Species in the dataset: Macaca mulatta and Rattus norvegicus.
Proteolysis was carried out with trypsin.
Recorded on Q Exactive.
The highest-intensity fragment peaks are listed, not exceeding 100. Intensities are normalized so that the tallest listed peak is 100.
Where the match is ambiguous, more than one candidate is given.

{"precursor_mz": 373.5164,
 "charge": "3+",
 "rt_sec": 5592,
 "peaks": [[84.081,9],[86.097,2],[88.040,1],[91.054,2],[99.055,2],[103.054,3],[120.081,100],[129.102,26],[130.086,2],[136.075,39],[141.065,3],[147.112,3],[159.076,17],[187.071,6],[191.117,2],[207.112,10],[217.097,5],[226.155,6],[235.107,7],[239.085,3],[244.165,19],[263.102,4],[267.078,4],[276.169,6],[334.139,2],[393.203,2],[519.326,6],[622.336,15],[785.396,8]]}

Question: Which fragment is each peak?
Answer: y1 = 147.112, y2 = 244.165, y4 = 519.326, y5 = 622.336, y6 = 785.396, y6^2+ = 393.203, b2 = 263.102, b3 = 334.139, y1-H2O = 129.102, y1-NH3 = 130.086, y2-H2O = 226.155, a2 = 235.107, internal-DA-CO = 159.076, internal-DA = 187.071, internal-YC-CO = 239.085, internal-YC = 267.078, internal-FK = 276.169, imm K-NH3 = 84.081, imm D = 88.040, imm F = 120.081, imm Y = 136.075

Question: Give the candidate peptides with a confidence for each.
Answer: FDAYCFKPK
Match probability: 99%
Next best: none

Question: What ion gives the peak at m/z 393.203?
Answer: m/z 393.203, ion y6^2+, the last 6 residues (YCFKPK), charge 2+.

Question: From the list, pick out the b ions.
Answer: b2 and b3.